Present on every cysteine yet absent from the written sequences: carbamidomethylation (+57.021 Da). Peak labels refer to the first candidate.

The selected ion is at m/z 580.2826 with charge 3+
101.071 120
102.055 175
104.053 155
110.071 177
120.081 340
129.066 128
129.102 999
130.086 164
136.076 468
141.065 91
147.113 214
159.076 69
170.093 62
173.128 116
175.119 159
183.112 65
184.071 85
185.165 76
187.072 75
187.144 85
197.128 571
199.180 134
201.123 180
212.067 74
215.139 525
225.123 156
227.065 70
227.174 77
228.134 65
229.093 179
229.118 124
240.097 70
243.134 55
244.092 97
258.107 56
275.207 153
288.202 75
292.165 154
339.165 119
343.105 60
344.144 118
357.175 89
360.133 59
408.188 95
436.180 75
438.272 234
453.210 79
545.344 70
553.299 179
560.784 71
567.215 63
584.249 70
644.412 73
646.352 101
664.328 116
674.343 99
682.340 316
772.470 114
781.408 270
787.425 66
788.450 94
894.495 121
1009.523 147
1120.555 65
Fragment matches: y1-H2O+ (129.102); a2+ (215.139); immonium Y (136.076); y5+ (682.340); y6+ (781.408); y3+ (438.272); y1+ (147.113); DL-CO internal (201.123); NN internal (229.093); y4+ (553.299); a1+ (102.055); y1-NH3+ (130.086); b2-H2O+ (225.123); immonium M (104.053); YK internal (292.165); y2+ (275.207); y8+ (1009.523); DL internal (229.118); y7+ (894.495); immonium Q (101.071); b3-H2O+ (339.165); VED internal (344.144); y5-H2O+ (664.328); QD internal (244.092); b3+ (357.175); b4-H2O+ (453.210); y9-NH3++ (560.784); b5-H2O+ (584.249); LN internal (228.134); y9-NH3+ (1120.555); NNM internal (360.133); b2+ (243.134)
ID: ELNNMQDLVEDYKK
Confidence in the match: 99%
Mods: none
Molecular formula: C74H119N19O27S
Calculated monoisotopic mass: 1737.8244 Da
Share of listed intensity explained: 63%
Bond coverage: 10 of 13
Protein match: Keratin, type II cytoskeletal 2 epidermal (KRT2, P35908)
Residues: 253-266
Neutral mass: 1737.826 Da

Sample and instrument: The material is from Homo sapiens. The fragmentation method was HCD.